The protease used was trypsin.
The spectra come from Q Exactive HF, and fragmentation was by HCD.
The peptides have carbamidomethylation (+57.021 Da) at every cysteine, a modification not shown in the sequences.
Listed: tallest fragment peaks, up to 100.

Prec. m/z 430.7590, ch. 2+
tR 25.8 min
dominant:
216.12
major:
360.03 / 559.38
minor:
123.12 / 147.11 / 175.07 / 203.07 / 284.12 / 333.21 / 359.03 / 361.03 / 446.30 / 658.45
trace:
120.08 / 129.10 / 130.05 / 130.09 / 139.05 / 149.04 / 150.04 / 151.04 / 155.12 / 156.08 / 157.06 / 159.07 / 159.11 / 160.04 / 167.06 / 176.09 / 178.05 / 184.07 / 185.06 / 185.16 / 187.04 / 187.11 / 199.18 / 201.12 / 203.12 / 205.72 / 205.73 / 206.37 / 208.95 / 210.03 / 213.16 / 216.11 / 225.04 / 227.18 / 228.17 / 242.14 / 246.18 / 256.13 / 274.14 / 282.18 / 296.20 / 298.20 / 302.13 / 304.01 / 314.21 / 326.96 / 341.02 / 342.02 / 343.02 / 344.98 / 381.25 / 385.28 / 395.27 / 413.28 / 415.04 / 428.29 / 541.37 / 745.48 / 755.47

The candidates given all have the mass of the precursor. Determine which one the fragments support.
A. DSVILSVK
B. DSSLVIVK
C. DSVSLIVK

The answer is A. Totals of matched b and y ions: 9 for A, 5 for B and 7 for C.

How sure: near certain
Matched peaks: {"129.10": "y1-H2O", "130.09": "y1-NH3", "147.11": "y1", "175.07": "a2", "185.06": "b2-H2O", "203.07": "b2", "228.17": "y2-H2O", "246.18": "y2", "274.14": "a3", "284.12": "b3-H2O", "296.20": "internal ILS-H2O", "302.13": "b3", "314.21": "internal ILS", "333.21": "y3", "413.28": "internal SVIL", "428.29": "y4-H2O", "446.30": "y4", "541.37": "y5-H2O", "559.38": "y5", "658.45": "y6", "745.48": "y7"}